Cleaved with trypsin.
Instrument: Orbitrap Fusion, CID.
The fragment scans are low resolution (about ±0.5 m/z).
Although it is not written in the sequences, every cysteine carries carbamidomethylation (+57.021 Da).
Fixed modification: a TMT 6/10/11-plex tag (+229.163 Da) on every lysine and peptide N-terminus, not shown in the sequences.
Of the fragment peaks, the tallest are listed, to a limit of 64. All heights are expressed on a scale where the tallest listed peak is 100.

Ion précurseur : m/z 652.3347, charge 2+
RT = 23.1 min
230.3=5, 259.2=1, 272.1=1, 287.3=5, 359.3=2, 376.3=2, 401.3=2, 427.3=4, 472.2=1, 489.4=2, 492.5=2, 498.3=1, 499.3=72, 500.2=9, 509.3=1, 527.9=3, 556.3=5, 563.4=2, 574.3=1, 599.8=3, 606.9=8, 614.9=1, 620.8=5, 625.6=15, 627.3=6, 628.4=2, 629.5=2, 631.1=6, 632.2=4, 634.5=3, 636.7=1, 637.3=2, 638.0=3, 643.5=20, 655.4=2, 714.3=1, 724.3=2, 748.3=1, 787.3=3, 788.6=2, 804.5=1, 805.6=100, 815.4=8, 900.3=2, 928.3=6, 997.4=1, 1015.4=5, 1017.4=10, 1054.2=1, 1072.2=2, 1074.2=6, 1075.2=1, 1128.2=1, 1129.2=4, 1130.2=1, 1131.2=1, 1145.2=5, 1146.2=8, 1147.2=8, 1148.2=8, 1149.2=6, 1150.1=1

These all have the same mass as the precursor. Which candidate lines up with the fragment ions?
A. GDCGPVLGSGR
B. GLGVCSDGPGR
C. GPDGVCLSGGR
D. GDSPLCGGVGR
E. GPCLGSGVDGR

C
Count the b and y ions that match: 9 for A, 7 for B, 15 for C, 8 for D and 6 for E.

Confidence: 0.99
What each peak is:
376.3 → y4
489.4 → y5 +L
805.6 → y8 +GVC
1017.4 → y10 +PD
287.3 → b1 +G
499.3 → b3 +PD
556.3 → b4 +G
815.4 → b6 +VC
928.3 → b7 +L
1015.4 → b8 +S
359.3 → y4-NH3
627.3 → a5
643.5 → prec-H2O 2+
500.2 → b3 isotope